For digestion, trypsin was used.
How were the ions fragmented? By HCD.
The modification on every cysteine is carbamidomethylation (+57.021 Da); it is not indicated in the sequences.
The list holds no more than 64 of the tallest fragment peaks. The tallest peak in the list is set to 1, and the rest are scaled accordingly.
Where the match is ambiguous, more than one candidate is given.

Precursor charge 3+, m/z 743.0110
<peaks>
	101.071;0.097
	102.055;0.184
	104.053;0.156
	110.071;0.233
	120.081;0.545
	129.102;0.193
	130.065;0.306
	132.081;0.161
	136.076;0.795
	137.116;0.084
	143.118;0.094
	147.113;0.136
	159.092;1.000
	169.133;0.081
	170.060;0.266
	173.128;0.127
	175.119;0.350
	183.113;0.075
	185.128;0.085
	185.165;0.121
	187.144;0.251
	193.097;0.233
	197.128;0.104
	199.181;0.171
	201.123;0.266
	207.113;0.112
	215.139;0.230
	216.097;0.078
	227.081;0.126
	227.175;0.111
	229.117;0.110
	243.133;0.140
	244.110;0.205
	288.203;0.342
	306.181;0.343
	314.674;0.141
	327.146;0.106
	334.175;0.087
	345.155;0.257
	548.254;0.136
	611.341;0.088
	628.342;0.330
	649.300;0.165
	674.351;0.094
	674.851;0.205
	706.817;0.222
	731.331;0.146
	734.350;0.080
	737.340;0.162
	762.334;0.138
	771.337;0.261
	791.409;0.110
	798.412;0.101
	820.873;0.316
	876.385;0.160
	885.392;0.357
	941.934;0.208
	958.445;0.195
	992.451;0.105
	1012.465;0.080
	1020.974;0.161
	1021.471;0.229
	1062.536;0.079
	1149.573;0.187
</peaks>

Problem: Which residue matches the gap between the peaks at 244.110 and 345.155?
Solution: The distance between the peaks is 101.045, which fits the residue mass of threonine (T), 101.048.

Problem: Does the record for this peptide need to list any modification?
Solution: Yes: deamidation on N8.

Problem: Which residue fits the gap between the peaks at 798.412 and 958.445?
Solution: The spacing comes out at 160.033. That corresponds to cysteine (C) with carbamidomethylation, residue mass 160.031.

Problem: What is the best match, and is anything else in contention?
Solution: WGTIEVEN[+0.9840]TTHCEFAYLR 99%

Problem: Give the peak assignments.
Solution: 102.055 immonium E, 110.071 immonium H, 120.081 immonium F, 136.076 immonium Y, 159.092 immonium W, 175.119 y1, 187.144 int. TI-CO, 197.128 int. TI-H2O, 201.123 int. EV-CO, 215.139 int. TI, 229.117 int. EV, 243.133 int. IE, 244.110 b2, 288.203 y2, 327.146 b3-H2O, 345.155 b3, 548.254 y8++, 649.300 y10++, 706.817 y11++, 762.334 y12-H2O++, 771.337 y12++, 798.412 y6, 820.873 y13++, 876.385 y14-H2O++, 885.392 y14++, 941.934 y15++, 958.445 y7, 992.451 y16++, 1012.465 y17-NH3++, 1020.974 y17++, 1021.471 y17++ M+1

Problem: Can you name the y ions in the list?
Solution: y1, y2, y6, y7, y8, y10, y11, y12, y13, y14, y15, y16 and y17.

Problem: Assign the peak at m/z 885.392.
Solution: m/z 885.392: y14++, the last 14 residues (EVENTTHCEFAYLR), charge 2+.

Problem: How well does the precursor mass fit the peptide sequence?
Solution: Expected m/z 743.0090; deviation +2.7 ppm.